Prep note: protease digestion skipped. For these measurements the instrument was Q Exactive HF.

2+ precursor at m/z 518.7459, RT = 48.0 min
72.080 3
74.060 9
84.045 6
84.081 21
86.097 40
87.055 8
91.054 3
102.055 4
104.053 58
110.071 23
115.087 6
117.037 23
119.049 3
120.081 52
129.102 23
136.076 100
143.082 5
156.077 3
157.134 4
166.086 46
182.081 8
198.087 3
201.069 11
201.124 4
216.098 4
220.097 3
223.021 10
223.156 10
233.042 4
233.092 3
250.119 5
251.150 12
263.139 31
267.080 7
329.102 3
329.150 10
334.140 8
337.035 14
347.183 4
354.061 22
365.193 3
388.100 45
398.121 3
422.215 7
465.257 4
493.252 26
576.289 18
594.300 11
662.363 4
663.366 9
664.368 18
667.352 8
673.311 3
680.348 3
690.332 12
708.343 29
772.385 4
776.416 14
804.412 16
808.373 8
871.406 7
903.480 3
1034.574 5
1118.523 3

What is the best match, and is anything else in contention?
HINGATNYF
Match confidence: high

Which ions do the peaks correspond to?
74.060 = T immonium, 86.097 = L/I immonium, 87.055 = N immonium, 110.071 = H immonium, 120.081 = F immonium, 136.076 = Y immonium, 166.086 = y1, 198.087 = int(TN-H2O), 216.098 = int(TN), 223.156 = a2, 251.150 = b2, 329.150 = y2, 347.183 = b3-H2O, 365.193 = b3, 422.215 = b4, 465.257 = a5, 493.252 = b5, 576.289 = b6-H2O, 594.300 = b6, 680.348 = a7, 690.332 = b7-H2O, 708.343 = b7, 871.406 = b8